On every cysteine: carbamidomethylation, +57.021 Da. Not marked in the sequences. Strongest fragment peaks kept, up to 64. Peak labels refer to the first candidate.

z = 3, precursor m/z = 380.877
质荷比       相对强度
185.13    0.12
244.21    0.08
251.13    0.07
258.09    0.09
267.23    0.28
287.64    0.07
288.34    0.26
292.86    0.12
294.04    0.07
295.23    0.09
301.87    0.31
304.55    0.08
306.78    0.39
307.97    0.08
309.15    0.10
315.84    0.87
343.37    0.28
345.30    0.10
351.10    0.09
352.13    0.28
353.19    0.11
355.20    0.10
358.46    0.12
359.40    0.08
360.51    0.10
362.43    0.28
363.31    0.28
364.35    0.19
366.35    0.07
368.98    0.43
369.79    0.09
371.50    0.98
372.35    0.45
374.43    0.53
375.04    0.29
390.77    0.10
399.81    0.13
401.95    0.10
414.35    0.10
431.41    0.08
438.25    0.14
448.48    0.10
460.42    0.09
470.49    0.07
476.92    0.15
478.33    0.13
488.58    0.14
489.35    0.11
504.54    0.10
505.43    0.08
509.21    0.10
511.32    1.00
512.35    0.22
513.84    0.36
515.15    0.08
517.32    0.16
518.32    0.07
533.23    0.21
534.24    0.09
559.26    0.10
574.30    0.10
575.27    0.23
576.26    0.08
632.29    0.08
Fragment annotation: 511.32 y5+, 315.84 b7++, 306.78 b7-H2O++, 513.84 y10++, 375.04 p-H2O+++, 267.23 b6++, 343.37 y3+, 512.35 y5+ isotope, 533.23 b6+, 399.81 b9++, 414.35 y4+, 401.95 y8++, 448.48 b10++, 534.24 b6+ isotope, 304.55 y6++, 515.15 b6-H2O+, 470.49 y9++
Peptide candidates:
1. GGSHPPPPAPVK: 0.99
Modifications: none | Calculated monoisotopic mass: 1139.6087 Da | Intensity explained: 37% | Bond coverage: 8 of 11 | Residues whose order the peaks leave open: V11-K12

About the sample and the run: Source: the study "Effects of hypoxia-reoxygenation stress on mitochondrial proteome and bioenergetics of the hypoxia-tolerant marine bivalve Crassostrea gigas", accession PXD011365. In terms of species, the sample is from Magallana gigas. Cleavage enzyme: trypsin. MS2 resolution: low (0.5 m/z tolerance).